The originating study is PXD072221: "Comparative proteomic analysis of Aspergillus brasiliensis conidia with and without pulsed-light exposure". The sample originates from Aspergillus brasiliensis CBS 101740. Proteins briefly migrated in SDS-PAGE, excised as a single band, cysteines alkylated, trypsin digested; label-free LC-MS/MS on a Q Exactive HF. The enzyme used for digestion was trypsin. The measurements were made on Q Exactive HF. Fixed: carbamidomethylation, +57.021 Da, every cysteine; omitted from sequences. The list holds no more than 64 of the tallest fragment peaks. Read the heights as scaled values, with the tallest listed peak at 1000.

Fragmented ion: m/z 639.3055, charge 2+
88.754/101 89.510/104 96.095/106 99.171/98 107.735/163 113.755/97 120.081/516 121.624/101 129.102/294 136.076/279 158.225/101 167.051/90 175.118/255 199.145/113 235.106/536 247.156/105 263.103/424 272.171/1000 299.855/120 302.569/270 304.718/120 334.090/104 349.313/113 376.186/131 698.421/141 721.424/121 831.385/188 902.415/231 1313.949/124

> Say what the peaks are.
175.118 is y1 +R | 272.171 is y2 +P | 831.385 is y7 | 902.415 is y8 +A | 263.103 is b2 +DF | 376.186 is b3 +L | 235.106 is a2 | 120.081 is F immonium

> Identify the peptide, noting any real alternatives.
DFLASLDEDPR
Confidence: almost certain, 99%

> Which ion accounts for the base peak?
The ion observed at m/z 272.171 is y2. It represents the last 2 residues (PR), charge 1+.

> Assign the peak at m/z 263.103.
The peak at m/z 263.103 is the ion b2, which here means the first 2 residues (DF), charge 1+.

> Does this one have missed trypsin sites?
The peptide contains none.

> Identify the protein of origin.
VWFA domain-containing protein (ASPBRDRAFT_178676, A0A1L9UGZ4), residues 337 to 347.